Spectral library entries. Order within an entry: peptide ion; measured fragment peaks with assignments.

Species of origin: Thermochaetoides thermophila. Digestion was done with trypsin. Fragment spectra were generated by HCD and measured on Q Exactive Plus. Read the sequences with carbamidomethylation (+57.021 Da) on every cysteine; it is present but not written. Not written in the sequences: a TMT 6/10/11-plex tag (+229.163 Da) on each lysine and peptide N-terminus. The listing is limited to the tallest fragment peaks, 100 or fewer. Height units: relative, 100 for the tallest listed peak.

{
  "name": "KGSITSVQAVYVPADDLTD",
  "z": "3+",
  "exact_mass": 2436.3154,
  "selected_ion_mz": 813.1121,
  "peaks": [[110.071,1],[136.075,8,"immonium Y"],[141.102,2,"internal PA-CO"],[159.091,2],[169.097,4,"internal PA"],[173.462,2],[173.471,3],[175.118,2],[215.138,2,"internal IT"],[217.081,2,"y_2-H2O"],[230.170,3,"cleaved tag"],[235.092,8,"y_2"],[235.143,1],[248.180,3],[284.123,8,"internal PAD"],[299.170,2,"internal VQA"],[330.165,2,"y_3-H2O"],[344.144,2,"internal DDL"],[353.145,1],[376.274,2],[381.139,2],[399.150,28,"internal PADD"],[420.929,1],[444.272,3],[445.190,2,"y_4-H2O"],[466.229,1],[473.308,1,"b_5²⁺"],[484.238,7],[498.218,2],[507.819,1,"b_6-H2O²⁺"],[512.233,8,"internal PADDL"],[516.825,8,"b_6²⁺"],[552.362,3],[557.354,1,"b_7-H2O²⁺"],[566.359,12,"b_7²⁺"],[574.871,2],[595.269,4],[613.282,3,"internal PADDLT"],[616.390,5],[629.888,4],[630.388,43,"b_8²⁺"],[643.910,2],[651.910,3],[656.901,1,"b_9-H2O²⁺"],[657.400,2],[665.406,7],[665.907,100,"b_9²⁺"],[701.443,7],[706.929,1,"b_10-NH3²⁺"],[707.429,2,"b_10-NH3²⁺ isotope"],[714.942,6],[715.441,76,"b_10²⁺"],[728.309,5,"y_7-H2O"],[746.318,15,"y_7"],[780.975,2],[782.975,5],[796.478,2],[796.972,30,"b_11²⁺"],[803.927,1],[833.008,1],[844.563,1,"b_4"],[845.386,2,"y_8"],[846.507,8,"b_12²⁺"],[880.421,2],[913.436,1],[937.936,2],[945.610,1,"b_5"],[1022.986,4],[1032.645,3,"b_6"],[1045.575,1,"b_16²⁺"],[1108.040,2],[1131.716,4,"b_7"],[1259.766,2,"b_8"],[1330.812,3,"b_9"],[1429.872,2,"b_10"]]
}
Estimated probability: 99%

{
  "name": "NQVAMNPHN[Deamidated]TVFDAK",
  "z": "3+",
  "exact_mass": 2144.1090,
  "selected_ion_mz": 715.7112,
  "peaks": [[104.052,5,"immonium M"],[110.071,12,"immonium H"],[136.075,4],[149.512,3],[149.530,4],[149.536,5],[149.542,8],[149.549,8],[149.555,26],[149.563,9],[149.569,11],[149.575,6],[149.581,3],[149.587,3],[166.060,4],[173.149,3],[173.464,10],[175.118,4],[207.124,19,"internal PH-CO"],[230.170,37,"cleaved tag"],[235.118,15,"internal PH"],[246.090,6,"internal MN"],[248.180,21],[253.092,3,"internal HN[Deamidated]"],[253.128,3],[286.173,5],[317.126,3,"internal AMN"],[321.691,8],[329.238,3],[344.211,6,"b_1"],[350.145,7,"internal PHN[Deamidated]"],[376.274,23,"y_1"],[444.264,8],[447.311,46,"y_2"],[472.271,18,"b_2"],[473.327,6],[518.276,3],[538.777,9],[539.336,3],[543.346,4,"a_3"],[547.291,11],[552.775,7,"b_8-NH3²⁺"],[561.288,8,"b_8²⁺"],[561.785,9,"b_8²⁺ isotope"],[562.338,24,"y_3"],[570.292,9],[571.339,20,"b_3"],[576.391,3],[581.305,11,"y_8²⁺"],[618.801,17,"b_9²⁺"],[620.831,4,"y_9-H2O²⁺"],[629.833,19,"y_9²⁺"],[642.375,45,"b_4"],[647.399,7],[647.900,9],[655.830,4],[660.320,10,"b_10-H2O²⁺"],[665.387,3],[669.325,7,"b_10²⁺"],[669.826,9,"b_10²⁺ isotope"],[672.437,3],[683.388,5],[704.861,3],[709.407,42,"y_4"],[709.705,7,"parent-H2O³⁺"],[709.856,7,"b_11-H2O²⁺"],[710.365,12],[718.860,4,"b_11²⁺"],[719.364,7,"b_11²⁺ isotope"],[740.414,8],[745.421,5,"a_5"],[773.416,39,"b_5"],[808.476,19,"y_5"],[835.938,3],[842.438,4],[849.909,7,"b_13²⁺"],[850.967,6],[851.401,5],[859.466,8,"a_6"],[870.432,4,"b_6-NH3"],[887.458,100,"b_6"],[908.978,5],[909.524,38,"y_6"],[958.513,5],[959.001,4],[972.514,3],[978.544,10],[985.500,6],[987.494,5],[993.538,5],[994.032,12],[994.532,20],[1006.535,6,"y_7-H2O"],[1023.566,8],[1024.549,65,"y_7"],[1161.608,11,"y_8"],[1258.663,5,"y_9"],[1272.705,3],[1275.704,3],[1931.139,4]]
}
Estimated probability: 99%